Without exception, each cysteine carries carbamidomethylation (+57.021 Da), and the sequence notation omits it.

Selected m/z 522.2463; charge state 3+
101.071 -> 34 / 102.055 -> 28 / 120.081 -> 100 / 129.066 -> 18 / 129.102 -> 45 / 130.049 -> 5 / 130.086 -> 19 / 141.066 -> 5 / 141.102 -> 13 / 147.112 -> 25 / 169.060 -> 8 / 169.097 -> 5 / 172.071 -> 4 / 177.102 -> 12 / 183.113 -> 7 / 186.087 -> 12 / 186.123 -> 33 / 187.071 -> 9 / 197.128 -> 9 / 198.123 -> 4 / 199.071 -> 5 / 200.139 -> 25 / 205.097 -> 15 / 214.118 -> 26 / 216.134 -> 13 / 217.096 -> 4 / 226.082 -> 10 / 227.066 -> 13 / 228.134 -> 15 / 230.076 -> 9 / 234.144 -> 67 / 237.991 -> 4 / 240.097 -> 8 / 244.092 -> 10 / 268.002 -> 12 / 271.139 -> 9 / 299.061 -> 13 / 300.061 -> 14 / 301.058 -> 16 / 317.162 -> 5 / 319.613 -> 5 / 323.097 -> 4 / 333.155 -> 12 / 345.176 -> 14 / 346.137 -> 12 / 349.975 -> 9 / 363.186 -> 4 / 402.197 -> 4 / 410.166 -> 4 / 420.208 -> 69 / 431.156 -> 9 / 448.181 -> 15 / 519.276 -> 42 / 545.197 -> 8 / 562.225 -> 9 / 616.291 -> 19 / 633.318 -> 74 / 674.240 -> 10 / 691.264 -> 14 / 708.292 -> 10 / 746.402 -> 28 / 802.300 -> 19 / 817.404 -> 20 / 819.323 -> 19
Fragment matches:
  147.11 y1 +K
  234.14 y2 +S
  363.19 y3 +E
  420.21 y4 +G
  519.28 y5 +V
  633.32 y6 +N
  317.16 y6 2+
  746.40 y7 +I
  205.10 b2 +FG
  333.16 b3 +Q
  448.18 b4 +D
  562.23 b5 +N
  691.26 b6 +E
  819.32 b7 +Q
  129.10 y1-H2O
  130.09 y1-NH3
  216.13 y2-H2O
  345.18 y3-H2O
  402.20 y4-H2O
  616.29 y6-NH3
  431.16 b4-NH3
  545.20 b5-NH3
  674.24 b6-NH3
  802.30 b7-NH3
  177.10 a2
  169.06 internal GE-H2O
  186.09 internal GQ
  186.12 internal NV-CO
  187.07 internal GE
  200.14 internal IN-CO
  214.12 internal NV
  228.13 internal IN
  230.08 internal DN
  244.09 internal QD
  271.14 internal NVG
  101.07 imm Q
  102.06 imm E
  120.08 imm F
Interpretation: FGQDNEQINVGESK (prob. 99%)
Modified residues: none | Formula: C65H101N19O26 | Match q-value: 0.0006 | Precursor neutral mass: 1563.717 Da | Residues whose order the peaks leave open: F1-G2

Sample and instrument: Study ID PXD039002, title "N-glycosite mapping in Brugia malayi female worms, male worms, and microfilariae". The sample comes from Brugia malayi. Conditions of this sample: material: whole worms; time: adult female; treatment: PNGase F deglycosylation in 18O water; extract: total tryptic peptides (no enrichment). The peptides result from digestion with trypsin. MS/MS on Q Exactive, fragmentation by HCD.